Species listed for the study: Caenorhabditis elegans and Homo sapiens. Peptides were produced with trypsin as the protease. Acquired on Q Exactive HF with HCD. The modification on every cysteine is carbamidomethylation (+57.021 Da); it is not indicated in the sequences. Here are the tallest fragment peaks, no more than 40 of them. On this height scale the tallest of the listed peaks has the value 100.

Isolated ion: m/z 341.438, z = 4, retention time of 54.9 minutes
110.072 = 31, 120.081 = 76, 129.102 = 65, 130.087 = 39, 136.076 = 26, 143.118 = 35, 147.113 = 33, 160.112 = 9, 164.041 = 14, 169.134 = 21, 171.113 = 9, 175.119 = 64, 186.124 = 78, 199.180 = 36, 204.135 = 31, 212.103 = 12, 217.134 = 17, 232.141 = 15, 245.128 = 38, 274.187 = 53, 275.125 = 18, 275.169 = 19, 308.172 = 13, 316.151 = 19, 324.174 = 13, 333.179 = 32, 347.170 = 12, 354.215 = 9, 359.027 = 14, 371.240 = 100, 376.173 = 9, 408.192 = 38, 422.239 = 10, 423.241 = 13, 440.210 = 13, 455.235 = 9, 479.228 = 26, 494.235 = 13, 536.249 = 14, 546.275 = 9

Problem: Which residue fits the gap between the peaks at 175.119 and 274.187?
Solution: Observed difference: 99.068. Matching residue: valine (V). Residue mass: 99.068.

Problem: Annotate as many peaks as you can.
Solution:
175.119 → y1 +R
274.187 → y2 +V
371.240 → y3 +P
186.124 → y3^2+
171.113 → b2 +AV
308.172 → b3 +H
546.275 → b5 +HT
440.210 → b8^2+ +FEG
354.215 → y3-NH3
143.118 → a2
275.125 → int HH
376.173 → int HHT
110.072 → immonium H
120.081 → immonium F

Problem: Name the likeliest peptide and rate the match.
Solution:
1. AVHHTFEGLPVR [almost certain]